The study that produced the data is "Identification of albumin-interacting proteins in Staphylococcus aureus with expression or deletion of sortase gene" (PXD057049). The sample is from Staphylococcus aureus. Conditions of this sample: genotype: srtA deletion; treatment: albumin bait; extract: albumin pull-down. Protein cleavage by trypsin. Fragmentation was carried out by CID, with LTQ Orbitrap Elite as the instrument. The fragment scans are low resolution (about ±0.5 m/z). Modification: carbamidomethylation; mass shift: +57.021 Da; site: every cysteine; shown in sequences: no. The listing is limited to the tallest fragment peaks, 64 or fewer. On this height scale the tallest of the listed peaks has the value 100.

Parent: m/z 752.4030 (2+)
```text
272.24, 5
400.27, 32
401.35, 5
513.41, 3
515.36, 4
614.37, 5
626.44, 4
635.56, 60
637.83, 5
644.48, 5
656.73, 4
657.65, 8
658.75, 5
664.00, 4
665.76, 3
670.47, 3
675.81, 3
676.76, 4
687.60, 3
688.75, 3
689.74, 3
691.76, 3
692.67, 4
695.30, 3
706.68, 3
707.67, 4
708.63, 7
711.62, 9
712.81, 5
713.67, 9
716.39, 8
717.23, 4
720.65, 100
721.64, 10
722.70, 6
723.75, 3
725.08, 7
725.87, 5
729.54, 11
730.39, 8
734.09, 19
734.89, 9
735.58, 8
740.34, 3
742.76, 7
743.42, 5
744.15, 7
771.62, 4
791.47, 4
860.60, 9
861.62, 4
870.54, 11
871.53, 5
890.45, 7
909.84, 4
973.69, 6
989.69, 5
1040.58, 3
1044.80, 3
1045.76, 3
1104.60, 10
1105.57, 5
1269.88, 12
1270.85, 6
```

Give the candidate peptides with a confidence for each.
SM[Oxidation]PQALFVVDPRK [almost certain, 99%]

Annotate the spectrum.
m/z 400.27: y3+
m/z 401.35: y3+ M+1
m/z 513.41: b5-H2O+
m/z 515.36: y4+
m/z 614.37: y5+
m/z 635.56: y11++
m/z 644.48: b6+
m/z 713.67: y6+
m/z 791.47: b7+
m/z 860.60: y7+
m/z 861.62: y7+ M+1
m/z 890.45: b8+
m/z 973.69: y8+
m/z 989.69: b9+
m/z 1044.80: y9+
m/z 1045.76: y9+ M+1
m/z 1104.60: b10+
m/z 1105.57: b10+ M+1
m/z 1269.88: y11+
m/z 1270.85: y11+ M+1